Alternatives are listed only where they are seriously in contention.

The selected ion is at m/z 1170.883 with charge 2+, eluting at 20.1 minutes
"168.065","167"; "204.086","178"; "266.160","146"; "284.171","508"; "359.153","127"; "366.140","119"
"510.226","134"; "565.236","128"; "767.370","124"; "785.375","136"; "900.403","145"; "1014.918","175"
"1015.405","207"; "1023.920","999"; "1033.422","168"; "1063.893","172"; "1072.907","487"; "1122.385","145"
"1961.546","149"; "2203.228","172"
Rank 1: KDDS[Phospho]HS[Phospho]AEDS[Phospho]EDEKEDHK
ID confidence: likely
Measured neutral mass: 2339.751 Da
Fragment annotation: {"284.171": "y2", "785.375": "y6", "900.403": "y7", "359.153": "b3", "266.160": "y2-18", "510.226": "y4-18", "767.370": "y6-18", "565.236": "b5-98"}

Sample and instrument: The study's record names Macaca mulatta and Rattus norvegicus. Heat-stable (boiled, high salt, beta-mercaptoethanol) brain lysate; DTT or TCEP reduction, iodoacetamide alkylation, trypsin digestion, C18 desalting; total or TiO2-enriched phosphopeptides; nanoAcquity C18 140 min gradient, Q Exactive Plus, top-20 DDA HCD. The sample: material: dorsolateral prefrontal cortex; time: 28.6 years of age; age group: aged; extract: heat-stable fraction, TiO2 phosphopeptide enrichment. The digest was prepared with trypsin.